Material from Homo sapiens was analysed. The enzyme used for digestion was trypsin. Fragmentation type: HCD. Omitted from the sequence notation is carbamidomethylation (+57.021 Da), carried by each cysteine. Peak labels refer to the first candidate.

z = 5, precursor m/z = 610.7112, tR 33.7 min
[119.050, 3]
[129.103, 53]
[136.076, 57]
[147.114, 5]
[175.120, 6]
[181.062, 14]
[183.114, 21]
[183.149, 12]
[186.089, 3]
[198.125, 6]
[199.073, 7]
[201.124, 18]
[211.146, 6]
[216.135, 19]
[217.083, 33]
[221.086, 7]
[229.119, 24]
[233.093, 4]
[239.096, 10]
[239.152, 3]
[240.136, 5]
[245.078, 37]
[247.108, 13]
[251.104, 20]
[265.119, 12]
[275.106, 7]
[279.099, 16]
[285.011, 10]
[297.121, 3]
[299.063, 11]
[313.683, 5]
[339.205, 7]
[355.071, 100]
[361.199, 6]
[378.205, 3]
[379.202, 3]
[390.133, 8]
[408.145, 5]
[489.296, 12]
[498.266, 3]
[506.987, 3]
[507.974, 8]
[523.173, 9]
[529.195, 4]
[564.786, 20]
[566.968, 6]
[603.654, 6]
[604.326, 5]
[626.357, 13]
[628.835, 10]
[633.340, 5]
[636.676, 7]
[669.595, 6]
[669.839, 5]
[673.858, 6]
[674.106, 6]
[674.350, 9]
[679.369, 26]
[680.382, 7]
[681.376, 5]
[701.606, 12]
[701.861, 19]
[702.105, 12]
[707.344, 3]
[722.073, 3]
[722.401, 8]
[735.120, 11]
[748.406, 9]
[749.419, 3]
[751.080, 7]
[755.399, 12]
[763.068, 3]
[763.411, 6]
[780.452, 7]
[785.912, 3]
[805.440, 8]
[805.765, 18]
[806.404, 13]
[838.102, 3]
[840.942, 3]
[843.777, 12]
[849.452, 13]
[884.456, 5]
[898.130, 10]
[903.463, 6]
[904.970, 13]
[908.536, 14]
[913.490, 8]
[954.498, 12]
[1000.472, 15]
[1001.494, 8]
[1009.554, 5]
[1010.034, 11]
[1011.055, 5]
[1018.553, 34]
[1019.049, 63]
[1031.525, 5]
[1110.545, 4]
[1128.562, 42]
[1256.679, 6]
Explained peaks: y1 +K at 147.11, y3 +WR at 489.30, y4 +H at 626.36, y4++ at 313.68, y5 +E at 755.40, y5++ at 378.21, y8 +PFE at 1128.56, y8++ at 564.79, y9++ +K at 628.84, y13++ at 849.45, y14++ +Q at 913.49, y16++ +PI at 1018.55, y16+++ at 679.37, y17+++ +K at 722.07, y18+++ +S at 751.08, y19+++ +Y at 805.44, y20+++ +D at 843.78, y21+++ +Y at 898.13, b2 +ID at 229.12, y1-H2O at 129.10, y8-H2O at 1110.55, y11-NH3++ at 748.41, y13-NH3++ at 840.94, y14-NH3++ at 904.97, y16-H2O++ at 1009.55, y16-NH3++ at 1010.03, a2 at 201.12, internal PIQ at 339.21, internal YSK at 379.20, internal DEY-H2O at 390.13, internal DEY at 408.15, internal DEYD at 523.17, internal YDYS at 529.20, imm. Y at 136.08, y16++ isotope at 1019.05
Interpretation: IDEYDYSKPIQGQQKKPFEEHWRK
Conf.: 99%
Mods: none
Molecular formula: C139H205N37O41
Theoretical neutral mass: 3048.5094 Da
Bond coverage: 15 of 23
Protein match: Succinate dehydrogenase [ubiquinone] flavoprotein subunit, mitochondrial (SDHA, P31040)
Location: 601-624
Protein's organism: Homo sapiens
Measured neutral mass: 3048.520 Da
Residues whose order the peaks leave open: I1-D2, P9-I10, G12-K15, P17-E19, W22-R23